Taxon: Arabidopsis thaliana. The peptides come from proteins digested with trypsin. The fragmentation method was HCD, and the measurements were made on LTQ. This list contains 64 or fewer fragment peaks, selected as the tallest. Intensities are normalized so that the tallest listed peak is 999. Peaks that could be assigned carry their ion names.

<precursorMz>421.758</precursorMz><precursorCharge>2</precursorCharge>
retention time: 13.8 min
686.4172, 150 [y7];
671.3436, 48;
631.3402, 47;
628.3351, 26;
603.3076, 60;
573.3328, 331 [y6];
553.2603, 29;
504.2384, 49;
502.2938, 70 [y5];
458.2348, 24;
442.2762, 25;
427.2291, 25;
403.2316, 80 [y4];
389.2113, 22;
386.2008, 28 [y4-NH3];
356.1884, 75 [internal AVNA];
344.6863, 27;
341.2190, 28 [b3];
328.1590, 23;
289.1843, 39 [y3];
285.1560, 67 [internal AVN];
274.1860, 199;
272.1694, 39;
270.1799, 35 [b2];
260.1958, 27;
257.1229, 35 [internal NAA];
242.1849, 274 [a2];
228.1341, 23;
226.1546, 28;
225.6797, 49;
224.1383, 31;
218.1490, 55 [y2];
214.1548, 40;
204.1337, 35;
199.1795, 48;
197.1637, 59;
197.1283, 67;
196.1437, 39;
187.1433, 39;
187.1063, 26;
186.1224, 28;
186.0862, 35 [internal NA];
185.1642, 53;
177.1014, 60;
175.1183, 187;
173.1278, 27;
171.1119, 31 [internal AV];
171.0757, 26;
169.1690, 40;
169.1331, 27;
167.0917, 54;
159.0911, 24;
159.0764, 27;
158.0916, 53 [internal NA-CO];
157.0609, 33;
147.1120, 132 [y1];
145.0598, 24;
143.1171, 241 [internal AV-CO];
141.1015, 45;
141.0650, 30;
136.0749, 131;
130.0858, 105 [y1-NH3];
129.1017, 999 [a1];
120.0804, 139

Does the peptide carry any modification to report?
Yes. To be listed: carbamidomethylation on the N-terminus.

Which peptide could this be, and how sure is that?
[Carbamidomethyl]-VLAVNAAK - good

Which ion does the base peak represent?
You are looking at a1 at m/z 129.1017, which corresponds to the first residue (V), charge 1+, minus CO.